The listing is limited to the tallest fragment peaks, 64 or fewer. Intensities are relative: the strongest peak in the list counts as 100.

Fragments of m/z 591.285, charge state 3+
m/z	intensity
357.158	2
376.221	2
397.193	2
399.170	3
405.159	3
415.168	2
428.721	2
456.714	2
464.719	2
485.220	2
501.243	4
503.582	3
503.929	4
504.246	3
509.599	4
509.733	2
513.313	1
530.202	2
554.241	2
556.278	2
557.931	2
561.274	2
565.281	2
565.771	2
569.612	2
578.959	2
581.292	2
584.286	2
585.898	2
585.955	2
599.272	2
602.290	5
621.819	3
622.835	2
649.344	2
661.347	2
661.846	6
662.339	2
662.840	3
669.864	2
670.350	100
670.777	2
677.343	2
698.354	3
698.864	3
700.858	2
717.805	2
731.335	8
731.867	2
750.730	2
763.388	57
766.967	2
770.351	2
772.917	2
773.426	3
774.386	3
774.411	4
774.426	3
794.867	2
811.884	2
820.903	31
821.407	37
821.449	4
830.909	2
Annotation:
m/z 501.24: y_3
m/z 602.29: y_4
m/z 731.34: y_5
m/z 565.28: y_8 2+
m/z 621.82: y_9 2+
m/z 670.35: y_10 2+
m/z 763.39: y_11 2+
m/z 820.90: y_12 2+
m/z 530.20: b_4
m/z 464.72: b_7 2+
m/z 584.29: y_4-H2O
m/z 556.28: y_8-H2O 2+
m/z 661.35: y_10-H2O 2+
m/z 405.16: a_3
m/z 821.41: y_12 2+ M+1
What it could be:
* MDWPLRELETYYR [99%]
Calculated monoisotopic mass: 1770.8399 Da
Matched intensity: 70%
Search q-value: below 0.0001
Precursor neutral mass: 1770.833 Da
Residues the ladder does not order: R6-E7, Y11-R13

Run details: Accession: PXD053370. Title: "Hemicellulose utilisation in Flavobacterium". The biological material was derived from Flavobacterium sp. F52. Experimental condition: strain: DSM2064 (UW101); material: whole cells; medium: minimal A medium with glucose. Proteolytic enzyme: trypsin. For these measurements the instrument was Orbitrap Fusion.